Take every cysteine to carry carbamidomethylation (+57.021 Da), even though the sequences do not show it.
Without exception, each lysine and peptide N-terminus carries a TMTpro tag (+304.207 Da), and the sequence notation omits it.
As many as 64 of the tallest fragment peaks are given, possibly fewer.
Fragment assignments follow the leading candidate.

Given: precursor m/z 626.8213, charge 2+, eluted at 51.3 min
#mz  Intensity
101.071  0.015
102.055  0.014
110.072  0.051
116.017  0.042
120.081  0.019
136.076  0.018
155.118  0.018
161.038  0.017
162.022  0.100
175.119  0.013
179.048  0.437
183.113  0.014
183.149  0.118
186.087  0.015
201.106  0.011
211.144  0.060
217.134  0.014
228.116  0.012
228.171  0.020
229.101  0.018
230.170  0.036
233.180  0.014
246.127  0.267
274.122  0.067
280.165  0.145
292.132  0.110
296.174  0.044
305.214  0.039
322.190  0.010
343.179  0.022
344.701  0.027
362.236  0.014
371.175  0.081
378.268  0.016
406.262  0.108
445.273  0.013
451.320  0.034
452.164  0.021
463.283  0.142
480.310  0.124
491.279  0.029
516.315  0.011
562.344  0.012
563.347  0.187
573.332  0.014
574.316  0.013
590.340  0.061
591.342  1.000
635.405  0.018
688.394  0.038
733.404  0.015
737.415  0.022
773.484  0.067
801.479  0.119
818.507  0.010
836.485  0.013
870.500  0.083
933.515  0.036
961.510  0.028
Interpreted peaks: y1 (179.048), y2 (292.132), y3 (452.164), b1 (406.262), b2 (463.283), b3 (591.342), b4 (688.394), b5 (801.479), b6 (961.510), y1-H2O (161.038), y2-H2O (274.122), b2-H2O (445.273), b3-H2O (573.332), b3-NH3 (574.316), a1 (378.268), a3 (563.347), a5 (773.484), a6 (933.515), int(PL-CO) (183.149), int(GQ) (186.087), int(PL) (211.144), int(PLC) (371.175), Imm-Q (101.071), tag ion (305.214)
Possible identities:
- TGQPLCIC: 0.99
Chemical formula: C46[13C]7H90N12[15N]2O16S2
Mass error: +0.3 ppm
Matched intensity: 67%
Bond coverage: 7 of 7
Source protein: Histidine--tRNA ligase, cytoplasmic (HARS1, P12081)
Protein positions: 502-509
Neutral mass: 1251.628 Da
Order not shown by the fragments: none

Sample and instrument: Source organism: Homo sapiens. Recorded for this sample: strain: PC3; fraction: 8. Cleavage enzyme: trypsin. Instrument: Q Exactive (fragmentation by HCD).